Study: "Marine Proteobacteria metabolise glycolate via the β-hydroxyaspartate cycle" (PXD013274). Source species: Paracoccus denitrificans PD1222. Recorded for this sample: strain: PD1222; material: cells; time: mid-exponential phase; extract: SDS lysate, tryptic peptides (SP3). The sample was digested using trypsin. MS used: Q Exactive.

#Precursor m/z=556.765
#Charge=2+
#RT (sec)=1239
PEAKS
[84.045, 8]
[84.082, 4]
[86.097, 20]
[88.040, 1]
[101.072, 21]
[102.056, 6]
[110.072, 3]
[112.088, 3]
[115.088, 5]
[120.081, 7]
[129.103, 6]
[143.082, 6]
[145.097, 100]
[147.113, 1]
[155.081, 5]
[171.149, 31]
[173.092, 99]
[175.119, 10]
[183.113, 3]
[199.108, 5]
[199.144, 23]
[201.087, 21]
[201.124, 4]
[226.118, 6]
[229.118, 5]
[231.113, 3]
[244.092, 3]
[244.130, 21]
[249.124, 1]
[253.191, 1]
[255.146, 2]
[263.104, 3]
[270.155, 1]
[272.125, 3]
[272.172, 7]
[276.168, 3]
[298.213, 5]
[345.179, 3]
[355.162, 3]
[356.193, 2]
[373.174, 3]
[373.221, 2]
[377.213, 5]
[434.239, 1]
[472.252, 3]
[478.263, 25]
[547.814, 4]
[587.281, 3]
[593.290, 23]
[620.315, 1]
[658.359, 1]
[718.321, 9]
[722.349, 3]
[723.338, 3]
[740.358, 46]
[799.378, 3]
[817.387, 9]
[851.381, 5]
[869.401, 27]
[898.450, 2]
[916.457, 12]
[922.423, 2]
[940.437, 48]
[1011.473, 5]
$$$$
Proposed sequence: TAAEFDTTTR - confident, 99%
Mods: none | Calculated mass: 1111.5146 Da | Bond coverage: 9 of 9 | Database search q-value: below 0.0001 | Protein match: D-galactarate dehydratase (Pden_2255, A1B4A3) | Position in protein: 62-71 | Species: Paracoccus denitrificans | Precursor neutral mass: 1111.515 Da
Assigned peaks: {"175.119": "y1", "276.168": "y2", "377.213": "y3", "478.263": "y4", "593.290": "y5", "740.358": "y6", "869.401": "y7", "940.437": "y8", "1011.473": "y9", "173.092": "b2", "244.130": "b3", "373.174": "b4", "722.349": "y6-H2O", "723.338": "y6-NH3", "922.423": "y8-H2O", "155.081": "b2-H2O", "226.118": "b3-H2O", "355.162": "b4-H2O", "145.097": "a2", "345.179": "a4", "115.088": "internal AA-CO", "143.082": "internal AA", "201.087": "internal AE", "263.104": "internal FD", "272.125": "internal AAE", "84.045": "imm(E-H2O)", "88.040": "imm(D)", "102.056": "imm(E)", "112.088": "imm(R-NH3)", "120.081": "imm(F)"}